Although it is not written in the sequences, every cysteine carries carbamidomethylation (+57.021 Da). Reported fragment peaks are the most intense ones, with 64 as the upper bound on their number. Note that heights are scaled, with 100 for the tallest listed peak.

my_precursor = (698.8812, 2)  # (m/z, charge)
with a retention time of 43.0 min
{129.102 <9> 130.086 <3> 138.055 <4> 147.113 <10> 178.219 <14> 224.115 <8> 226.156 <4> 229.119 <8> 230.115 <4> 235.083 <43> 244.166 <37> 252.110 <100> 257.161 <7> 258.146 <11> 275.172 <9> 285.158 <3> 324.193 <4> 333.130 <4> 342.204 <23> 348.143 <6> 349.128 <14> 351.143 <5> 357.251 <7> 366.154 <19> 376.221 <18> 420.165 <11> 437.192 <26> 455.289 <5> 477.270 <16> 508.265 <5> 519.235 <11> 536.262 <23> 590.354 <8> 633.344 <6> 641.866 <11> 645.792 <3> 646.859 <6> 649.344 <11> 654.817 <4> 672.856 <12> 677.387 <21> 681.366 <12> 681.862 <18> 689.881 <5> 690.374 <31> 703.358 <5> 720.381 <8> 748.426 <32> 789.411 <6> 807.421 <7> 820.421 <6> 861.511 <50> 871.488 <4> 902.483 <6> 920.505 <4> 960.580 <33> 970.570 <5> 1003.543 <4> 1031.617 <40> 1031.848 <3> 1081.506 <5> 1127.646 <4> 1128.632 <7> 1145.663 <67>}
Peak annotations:
147.11  y1
275.17  y2
376.22  y3
477.27  y4
590.35  y5
677.39  y6
748.43  y7
861.51  y8
960.58  y9
1031.62  y10
1145.66  y11
641.87  y12++
252.11  b2
366.15  b3
437.19  b4
536.26  b5
649.34  b6
720.38  b7
807.42  b8
920.51  b9
129.10  y1-H2O
130.09  y1-NH3
257.16  y2-H2O
258.15  y2-NH3
1127.65  y11-H2O
1128.63  y11-NH3
633.34  y12-NH3++
235.08  b2-NH3
348.14  b3-H2O
349.13  b3-NH3
420.17  b4-NH3
519.24  b5-NH3
703.36  b7-NH3
789.41  b8-H2O
902.48  b9-H2O
1003.54  b10-H2O
224.12  a2
508.27  a5
689.88  parent-H2O++
690.37  parent-NH3++
230.12  TQ internal
285.16  NAV internal
Hits:
  NHNAVLASLTTQK (confidence 99%)
Mods: none
Formula: C59H101N19O20
Mass error: +0.6 ppm
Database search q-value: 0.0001

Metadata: The sample was prepared from Macaca mulatta. Experimental condition: material: depleted plasma; health: cortical injury of primary motor cortex; time: 14 days after injury (before second infusion). Proteins were proteolysed with trypsin. Acquired on Orbitrap Fusion Lumos with HCD.